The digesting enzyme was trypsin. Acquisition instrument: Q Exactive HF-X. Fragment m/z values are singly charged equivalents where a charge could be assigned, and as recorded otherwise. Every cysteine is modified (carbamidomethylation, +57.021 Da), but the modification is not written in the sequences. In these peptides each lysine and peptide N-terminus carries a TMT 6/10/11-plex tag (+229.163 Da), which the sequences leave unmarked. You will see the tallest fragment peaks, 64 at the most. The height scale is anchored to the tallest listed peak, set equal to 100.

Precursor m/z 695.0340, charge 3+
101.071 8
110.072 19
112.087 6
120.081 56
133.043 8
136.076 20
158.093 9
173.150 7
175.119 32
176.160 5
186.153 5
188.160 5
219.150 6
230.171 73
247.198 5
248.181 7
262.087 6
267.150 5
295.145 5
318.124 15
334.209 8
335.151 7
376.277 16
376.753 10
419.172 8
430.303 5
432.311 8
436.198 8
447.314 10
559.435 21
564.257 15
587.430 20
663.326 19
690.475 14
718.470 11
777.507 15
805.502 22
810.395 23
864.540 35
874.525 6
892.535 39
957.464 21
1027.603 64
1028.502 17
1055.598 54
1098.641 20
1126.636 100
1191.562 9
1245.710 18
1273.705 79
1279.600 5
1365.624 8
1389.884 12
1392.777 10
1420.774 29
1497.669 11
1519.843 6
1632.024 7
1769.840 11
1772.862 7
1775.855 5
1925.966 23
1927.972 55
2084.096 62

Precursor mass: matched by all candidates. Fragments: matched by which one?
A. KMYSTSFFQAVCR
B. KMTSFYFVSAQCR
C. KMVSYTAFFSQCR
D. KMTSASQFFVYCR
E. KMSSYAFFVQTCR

The answer is E. Number of matched b and y ions: 5 for A, 5 for B, 5 for C, 5 for D and 19 for E.

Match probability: 99%
Annotation: {"b6": 1126.64, "b7": 1273.71, "whole tag": 230.17, "a5": 1027.60, "Imm-F": 120.08, "b5": 1055.60, "b4": 892.54, "a4": 864.54, "y1": 175.12, "b8": 1420.77, "y6": 810.40, "b3": 805.50, "a1": 559.44, "y7": 957.46, "a6": 1098.64, "b1": 587.43, "Imm-Y": 136.08, "y5": 663.33, "a7": 1245.71, "y8": 1028.50, "y2-17": 318.12, "a3": 777.51, "y4": 564.26, "a2": 690.48, "b2": 718.47, "a8": 1392.78, "y1-17": 158.09, "y9": 1191.56, "y3-17": 419.17, "y3": 436.20, "y11": 1365.62, "Imm-C(cam)": 133.04, "Imm-Q": 101.07, "y2": 335.15, "b9": 1519.84, "internal TC": 262.09, "Imm-R-17": 112.09, "b4-18": 874.53, "internal FF": 295.15, "internal FF-28": 267.15}